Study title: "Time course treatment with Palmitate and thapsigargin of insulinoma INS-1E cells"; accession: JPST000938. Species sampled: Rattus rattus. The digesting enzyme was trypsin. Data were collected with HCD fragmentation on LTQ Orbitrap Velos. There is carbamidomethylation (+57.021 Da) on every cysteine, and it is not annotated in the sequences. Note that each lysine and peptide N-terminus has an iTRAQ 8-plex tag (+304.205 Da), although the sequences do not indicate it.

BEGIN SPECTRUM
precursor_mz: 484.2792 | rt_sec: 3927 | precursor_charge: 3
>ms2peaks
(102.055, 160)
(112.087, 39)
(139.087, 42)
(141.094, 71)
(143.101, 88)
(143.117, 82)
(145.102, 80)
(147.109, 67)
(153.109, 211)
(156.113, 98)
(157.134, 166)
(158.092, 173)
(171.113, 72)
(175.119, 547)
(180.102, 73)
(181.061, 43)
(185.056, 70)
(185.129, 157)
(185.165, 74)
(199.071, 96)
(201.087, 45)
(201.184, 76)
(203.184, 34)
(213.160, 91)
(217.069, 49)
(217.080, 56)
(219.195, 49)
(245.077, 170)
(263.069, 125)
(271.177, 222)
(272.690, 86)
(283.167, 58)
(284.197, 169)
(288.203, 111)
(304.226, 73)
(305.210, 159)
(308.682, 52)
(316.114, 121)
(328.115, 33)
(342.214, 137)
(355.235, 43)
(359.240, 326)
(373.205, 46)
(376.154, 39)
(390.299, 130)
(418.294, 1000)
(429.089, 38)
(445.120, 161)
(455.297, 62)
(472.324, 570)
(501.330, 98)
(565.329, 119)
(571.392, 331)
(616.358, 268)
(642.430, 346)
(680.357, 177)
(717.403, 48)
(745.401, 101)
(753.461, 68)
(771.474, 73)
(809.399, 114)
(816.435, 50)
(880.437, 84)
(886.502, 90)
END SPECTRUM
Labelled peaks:
imm(E): 102.055
imm(R-17): 112.087
int AV-28: 143.117
int LA-28: 157.134
y1-17: 158.092
int AV: 171.113
y1: 175.119
int LA: 185.129
int VL-28: 185.165
int EA: 201.087
int VL: 213.160
int DE-28: 217.080
int DE: 245.077
int M[Oxidation]D: 263.069
y2-17: 271.177
int AVL: 284.197
y2: 288.203
whole tag: 305.210
int DEA: 316.114
y3-17: 342.214
int AVLA: 355.235
y3: 359.240
a1: 390.299
b1: 418.294
y4-17: 455.297
y4: 472.324
b2-64: 501.330
b2: 565.329
y5: 571.392
b3-64: 616.358
y6: 642.430
b3: 680.357
b4-64: 745.401
y7-18: 753.461
y7: 771.474
b4: 809.399
b5-64: 816.435
b5: 880.437
y8: 886.502
Top hit: LM[Oxidation]DEAVLALR (high)
PTMs: oxidation on M2 | Elemental formula: C56[13C]7H111N16[15N]O19S | Calculated mass: 1449.8168 Da | Explained intensity: 80% | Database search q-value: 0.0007 | Protein: Stalled ribosome sensor GCN1 (Gcn1, F1LRI5) | Precursor neutral mass: 1449.816 Da | Order not shown by the fragments: none